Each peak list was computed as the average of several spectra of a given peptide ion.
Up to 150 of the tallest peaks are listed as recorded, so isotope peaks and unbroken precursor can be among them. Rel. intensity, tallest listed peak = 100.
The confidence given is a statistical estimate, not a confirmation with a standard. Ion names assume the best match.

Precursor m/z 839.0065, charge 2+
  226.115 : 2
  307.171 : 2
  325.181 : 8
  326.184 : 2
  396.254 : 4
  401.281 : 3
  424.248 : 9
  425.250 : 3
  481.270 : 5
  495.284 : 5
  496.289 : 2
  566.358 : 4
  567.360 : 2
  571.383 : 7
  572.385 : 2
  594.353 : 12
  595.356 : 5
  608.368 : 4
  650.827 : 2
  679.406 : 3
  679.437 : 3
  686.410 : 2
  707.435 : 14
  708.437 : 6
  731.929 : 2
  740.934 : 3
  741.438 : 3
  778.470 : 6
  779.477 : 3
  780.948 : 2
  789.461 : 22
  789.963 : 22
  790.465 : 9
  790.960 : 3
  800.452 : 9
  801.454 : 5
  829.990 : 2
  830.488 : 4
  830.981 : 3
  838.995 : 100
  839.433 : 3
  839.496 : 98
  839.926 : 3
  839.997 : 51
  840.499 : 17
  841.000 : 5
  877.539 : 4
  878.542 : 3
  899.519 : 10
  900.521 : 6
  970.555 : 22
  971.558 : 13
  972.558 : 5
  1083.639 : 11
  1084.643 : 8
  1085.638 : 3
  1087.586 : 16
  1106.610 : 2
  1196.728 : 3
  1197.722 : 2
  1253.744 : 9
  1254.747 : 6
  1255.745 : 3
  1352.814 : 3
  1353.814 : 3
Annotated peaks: y3 (401.281), y5 (571.383), y6 (686.410), y7 (800.452), y8 (899.519), y9 (970.555), y10 (1083.639), y11 (1196.728), y12 (1253.744), y13 (1352.814), y14^2 (740.934), y15^2 (789.461), b3 (325.181), b4 (424.248), b5 (481.270), b6 (594.353), b7 (707.435), b8 (778.470), b9 (877.539), b11 (1106.610), y14-H2O^2 (731.929), y15-NH3^2 (780.948), b3-H2O (307.171), a4 (396.254), a6 (566.358), a7 (679.437), precursor-H2O^2 (829.990), precursor-NH3^2 (830.488), precursor^2 (838.995), internal PQ (226.115), internal PQVGL (495.284), internal PQVGLI (608.368), b3 M+1 (326.184), b4 M+1 (425.250), internal PQVGL M+1 (496.289), a6 M+1 (567.360), y5 M+1 (572.385), b6 M+1 (595.356), b7 M+1 (708.437), y14^2 M+1 (741.438), b8 M+1 (779.477), y15^2 M+1 (789.963), y15^2 M+2 (790.465), y15^2 M+3 (790.960), y7 M+1 (801.454), precursor-NH3^2 M+1 (830.981), precursor^2 M+1 (839.496), precursor^2 M+2 (839.997), precursor^2 M+3 (840.499), b9 M+1 (878.542), y8 M+1 (900.521), y9 M+1 (971.558), y9 M+2 (972.558), y10 M+1 (1084.643), y10 M+2 (1085.638), y11 M+1 (1197.722), y12 M+1 (1254.747), y12 M+2 (1255.745), y13 M+1 (1353.814)
Putative peptide: VPQVGLIAVNDGIILR - confident, 99%
Mods: none; Formula: C76H133N21O21; Calculated monoisotopic mass: 1675.9985 Da; Intensity explained: 95%; Bond coverage: 12 of 15

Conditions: The sample originates from Zea mays. These are CID spectra.